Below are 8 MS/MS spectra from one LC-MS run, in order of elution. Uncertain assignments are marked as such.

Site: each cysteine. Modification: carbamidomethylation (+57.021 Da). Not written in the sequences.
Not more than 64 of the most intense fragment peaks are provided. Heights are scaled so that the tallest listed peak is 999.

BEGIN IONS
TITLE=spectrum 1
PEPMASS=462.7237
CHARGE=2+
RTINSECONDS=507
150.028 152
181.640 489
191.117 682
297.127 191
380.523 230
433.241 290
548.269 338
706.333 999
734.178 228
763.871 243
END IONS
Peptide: AFSADANTK (0.90)
Mass error: -2.2 ppm | Protein match: Phosphoglycerate kinase (PGK1, P00560) | Position in protein: 289-297 | Protein's organism: Saccharomyces cerevisiae | Order taken from the database: A1-F2, S3-A4, A6-K9
Fragment assignments:
m/z 191.12: a_2
m/z 433.24: y_4
m/z 548.27: y_5
m/z 706.33: y_7

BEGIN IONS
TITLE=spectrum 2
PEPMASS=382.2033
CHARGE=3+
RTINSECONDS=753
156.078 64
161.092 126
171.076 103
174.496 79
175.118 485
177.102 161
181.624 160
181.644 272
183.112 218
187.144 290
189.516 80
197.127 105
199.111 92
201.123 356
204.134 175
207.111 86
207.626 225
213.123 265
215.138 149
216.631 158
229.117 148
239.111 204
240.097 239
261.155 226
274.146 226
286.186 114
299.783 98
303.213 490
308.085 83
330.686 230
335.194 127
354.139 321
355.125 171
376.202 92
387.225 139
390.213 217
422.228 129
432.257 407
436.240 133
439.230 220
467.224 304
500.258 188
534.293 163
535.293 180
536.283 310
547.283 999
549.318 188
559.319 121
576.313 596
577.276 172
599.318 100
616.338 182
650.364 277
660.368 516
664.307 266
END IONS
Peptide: QQDLLDEKR (0.99)
Mass error: -0.3 ppm | Protein match: Saccharopepsin (PEP4, P07267) | Position in protein: 219-227 | Protein's organism: Saccharomyces cerevisiae | Order taken from the database: Q1-D3
Fragment assignments:
m/z 175.12: y_1
m/z 201.12: int(DL-CO)
m/z 207.63: y_3-H2O++
m/z 216.63: y_3++
m/z 229.12: int(DL)
m/z 239.11: b_2-H2O
m/z 240.10: b_2-NH3
m/z 274.15: y_4++
m/z 286.19: y_2-NH3
m/z 303.21: y_2
m/z 330.69: y_5++
m/z 354.14: b_3-H2O
m/z 355.13: b_3-NH3
m/z 376.20: precursor-H2O+++
m/z 387.23: y_6++
m/z 432.26: y_3
m/z 467.22: b_4-H2O
m/z 500.26: y_8-NH3++
m/z 547.28: y_4
m/z 660.37: y_5

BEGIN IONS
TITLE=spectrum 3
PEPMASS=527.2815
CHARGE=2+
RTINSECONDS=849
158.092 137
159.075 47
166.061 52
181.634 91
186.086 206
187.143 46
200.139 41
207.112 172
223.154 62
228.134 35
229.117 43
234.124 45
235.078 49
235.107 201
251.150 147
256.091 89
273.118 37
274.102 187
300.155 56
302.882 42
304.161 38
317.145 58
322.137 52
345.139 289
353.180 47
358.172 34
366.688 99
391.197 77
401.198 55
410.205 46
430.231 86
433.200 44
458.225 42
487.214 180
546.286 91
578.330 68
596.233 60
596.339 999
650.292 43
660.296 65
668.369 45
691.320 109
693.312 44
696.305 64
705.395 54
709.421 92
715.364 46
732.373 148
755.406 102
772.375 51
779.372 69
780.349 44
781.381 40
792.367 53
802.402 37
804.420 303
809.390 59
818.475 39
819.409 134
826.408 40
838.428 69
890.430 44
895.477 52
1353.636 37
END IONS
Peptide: ASDAIPPASPK (0.65)
Fragment assignments:
m/z 159.08: b_2
m/z 256.09: b_3-H2O
m/z 274.10: b_3
m/z 300.16: int(DAI)
m/z 317.15: a_4
m/z 345.14: b_4
m/z 353.18: int(PPAS)
m/z 430.23: a_5
m/z 458.23: b_5
m/z 578.33: y_6-H2O
m/z 596.34: y_6
m/z 709.42: y_7
m/z 895.48: y_9

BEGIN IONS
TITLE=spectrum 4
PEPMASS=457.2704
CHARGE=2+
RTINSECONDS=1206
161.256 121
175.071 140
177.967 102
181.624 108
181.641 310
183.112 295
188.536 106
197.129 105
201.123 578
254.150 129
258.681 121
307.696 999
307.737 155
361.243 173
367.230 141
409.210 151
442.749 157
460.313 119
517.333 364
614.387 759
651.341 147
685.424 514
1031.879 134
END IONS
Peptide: EVAPGVLTK (0.99)
Mass error: -2.0 ppm | Protein match: Citrate synthase, mitochondrial (CIT1, P00890) | Position in protein: 393-401 | Protein's organism: Saccharomyces cerevisiae | Order taken from the database: E1-V2, L7-K9
Fragment assignments:
m/z 201.12: a_2
m/z 254.15: int(PGV)
m/z 307.70: y_6++
m/z 361.24: y_3
m/z 367.23: int(PGVL)
m/z 460.31: y_4
m/z 517.33: y_5
m/z 614.39: y_6
m/z 685.42: y_7

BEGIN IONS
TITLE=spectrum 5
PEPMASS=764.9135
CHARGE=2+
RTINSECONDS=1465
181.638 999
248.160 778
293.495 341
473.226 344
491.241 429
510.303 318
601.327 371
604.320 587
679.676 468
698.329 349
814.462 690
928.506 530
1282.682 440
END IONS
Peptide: KEETLNPIIQDTK (0.90)
Mass error: -1.3 ppm | Protein match: Inorganic pyrophosphatase (IPP1, P00817) | Position in protein: 62-74 | Protein's organism: Saccharomyces cerevisiae | Order taken from the database: K1-L5, P7-I8, Q10-D11, T12-K13
Fragment assignments:
m/z 248.16: y_2
m/z 473.23: y_4-H2O
m/z 491.24: y_4
m/z 601.33: b_5
m/z 604.32: y_5
m/z 698.33: b_6-NH3
m/z 814.46: y_7
m/z 928.51: y_8

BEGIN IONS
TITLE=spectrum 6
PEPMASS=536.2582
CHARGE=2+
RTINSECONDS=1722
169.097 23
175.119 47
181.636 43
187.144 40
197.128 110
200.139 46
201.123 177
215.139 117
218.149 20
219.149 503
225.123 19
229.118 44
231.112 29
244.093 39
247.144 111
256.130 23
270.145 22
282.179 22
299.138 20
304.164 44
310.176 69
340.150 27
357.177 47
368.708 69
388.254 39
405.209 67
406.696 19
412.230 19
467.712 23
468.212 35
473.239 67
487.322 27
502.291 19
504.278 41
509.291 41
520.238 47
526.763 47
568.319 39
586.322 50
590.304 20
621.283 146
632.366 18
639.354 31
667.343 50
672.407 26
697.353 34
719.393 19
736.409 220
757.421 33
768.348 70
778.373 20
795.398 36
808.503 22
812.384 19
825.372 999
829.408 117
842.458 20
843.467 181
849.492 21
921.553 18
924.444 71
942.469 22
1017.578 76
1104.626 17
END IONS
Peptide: FVGFTDTER (0.99)
Mass error: -1.3 ppm | Protein match: Heat shock protein SSA2 (SSA2, P10592) | Position in protein: 39-47 | Protein's organism: Saccharomyces cerevisiae | Order taken from the database: none
Fragment assignments:
m/z 175.12: y_1
m/z 219.15: a_2
m/z 247.14: b_2
m/z 304.16: b_3
m/z 405.21: y_3
m/z 520.24: y_4
m/z 621.28: y_5
m/z 768.35: b_7
m/z 825.37: y_7
m/z 924.44: y_8

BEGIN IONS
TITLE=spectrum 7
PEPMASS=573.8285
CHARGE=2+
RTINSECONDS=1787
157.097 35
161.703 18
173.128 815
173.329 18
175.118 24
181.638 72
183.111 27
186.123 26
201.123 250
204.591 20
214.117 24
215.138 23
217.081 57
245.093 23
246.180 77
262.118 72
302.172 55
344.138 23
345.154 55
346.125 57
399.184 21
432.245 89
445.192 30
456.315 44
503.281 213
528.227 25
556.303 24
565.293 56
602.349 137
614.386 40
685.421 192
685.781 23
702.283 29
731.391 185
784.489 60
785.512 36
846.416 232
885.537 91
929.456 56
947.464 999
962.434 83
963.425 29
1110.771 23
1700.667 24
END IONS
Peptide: FNTVAASPIVK (0.90)
Mass error: -1.8 ppm | Protein match: Elongation factor 1-gamma 2 (TEF4, P36008) | Position in protein: 189-199 | Protein's organism: Saccharomyces cerevisiae | Order taken from the database: F1-N2, A6-S7, P8-I9, V10-K11
Fragment assignments:
m/z 245.09: b_2-NH3
m/z 246.18: y_2
m/z 262.12: b_2
m/z 345.15: b_3-H2O
m/z 456.32: y_4
m/z 614.39: y_6
m/z 685.42: y_7
m/z 784.49: y_8
m/z 885.54: y_9

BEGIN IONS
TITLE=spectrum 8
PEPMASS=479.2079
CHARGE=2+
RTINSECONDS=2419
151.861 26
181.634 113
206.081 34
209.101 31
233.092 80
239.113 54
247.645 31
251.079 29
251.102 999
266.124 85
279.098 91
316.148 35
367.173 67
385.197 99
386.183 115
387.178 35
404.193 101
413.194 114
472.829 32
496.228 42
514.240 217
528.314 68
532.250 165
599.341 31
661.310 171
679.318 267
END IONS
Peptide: DYFGAHTF (0.65)
Fragment assignments:
m/z 209.10: int(AH)
m/z 239.11: int(HT)
m/z 251.10: a_2
m/z 266.12: int(GAH)
m/z 279.10: b_2
m/z 367.17: int(GAHT)
m/z 386.18: y_3-H2O
m/z 404.19: y_3
m/z 413.19: int(FGAH)
m/z 514.24: y_5-H2O
m/z 532.25: y_5
m/z 661.31: y_6-H2O
m/z 679.32: y_6

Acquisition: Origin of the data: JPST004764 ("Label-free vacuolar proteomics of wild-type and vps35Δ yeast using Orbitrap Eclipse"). Species of origin: Saccharomyces cerevisiae. Sample details: strain: BY4741; material: isolated vacuoles; genotype: wild type; time: stationary phase. Digestion protease: trypsin. Data were collected with HCD fragmentation on Orbitrap Eclipse.